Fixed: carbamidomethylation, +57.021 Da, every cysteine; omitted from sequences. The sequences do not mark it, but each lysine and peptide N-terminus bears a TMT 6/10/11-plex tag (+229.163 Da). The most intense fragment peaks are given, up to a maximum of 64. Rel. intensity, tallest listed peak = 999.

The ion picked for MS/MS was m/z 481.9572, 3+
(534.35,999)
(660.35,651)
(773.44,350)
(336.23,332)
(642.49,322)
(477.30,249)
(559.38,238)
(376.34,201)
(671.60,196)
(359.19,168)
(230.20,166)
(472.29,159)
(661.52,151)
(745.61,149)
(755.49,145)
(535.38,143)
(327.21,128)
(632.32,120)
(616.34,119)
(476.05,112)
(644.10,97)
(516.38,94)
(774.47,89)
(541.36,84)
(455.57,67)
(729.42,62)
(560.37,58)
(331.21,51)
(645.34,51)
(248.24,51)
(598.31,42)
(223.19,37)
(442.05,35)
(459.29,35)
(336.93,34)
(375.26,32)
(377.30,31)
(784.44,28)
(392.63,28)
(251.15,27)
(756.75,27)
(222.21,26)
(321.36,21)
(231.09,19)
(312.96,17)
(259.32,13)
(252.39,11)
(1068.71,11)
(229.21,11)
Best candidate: ELSTLHGTK
Conf.: confident
Calculated monoisotopic mass: 1442.8499 Da
Precursor error: -0.1 ppm
Explained intensity: 72%
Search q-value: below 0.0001
Protein: Carboxypeptidase B (Cpb1, B2RS76)
Residues: 335-343
Observed mass: 1442.850 Da
What each peak is:
(534.35,999) = y3
(660.35,651) = b4
(773.44,350) = b5
(336.23,332) = y4++
(642.49,322) = unknown
(477.30,249) = y2
(559.38,238) = b3
(376.34,201) = y1
(671.60,196) = unknown
(359.19,168) = b1
(230.20,166) = unknown
(472.29,159) = b2
(661.52,151) = b4 isotope
(745.61,149) = unknown
(755.49,145) = b5-H2O
(535.38,143) = y3 isotope
(327.21,128) = y4-H2O++
(632.32,120) = unknown
(616.34,119) = unknown
(476.05,112) = precursor-H2O+++
(644.10,97) = unknown
(516.38,94) = y3-H2O
(774.47,89) = b5 isotope
(541.36,84) = b3-H2O
(455.57,67) = unknown
(729.42,62) = unknown
(560.37,58) = b3 isotope
(331.21,51) = a1
(645.34,51) = unknown
(248.24,51) = unknown
(598.31,42) = unknown
(223.19,37) = unknown
(442.05,35) = unknown
(459.29,35) = y2-H2O
(336.93,34) = unknown
(375.26,32) = unknown
(377.30,31) = y1 isotope
(784.44,28) = y5
(392.63,28) = y5++
(251.15,27) = unknown
(756.75,27) = unknown
(222.21,26) = unknown
(321.36,21) = unknown
(231.09,19) = unknown
(312.96,17) = unknown
(259.32,13) = unknown
(252.39,11) = unknown
(1068.71,11) = unknown
(229.21,11) = unknown

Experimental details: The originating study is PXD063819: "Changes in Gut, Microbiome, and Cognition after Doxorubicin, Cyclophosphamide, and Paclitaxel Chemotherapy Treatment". Sample source (organism): Mus musculus. The protease here was trypsin. Note that the instrument was Orbitrap Eclipse. The fragment scans are low resolution (about ±0.5 m/z).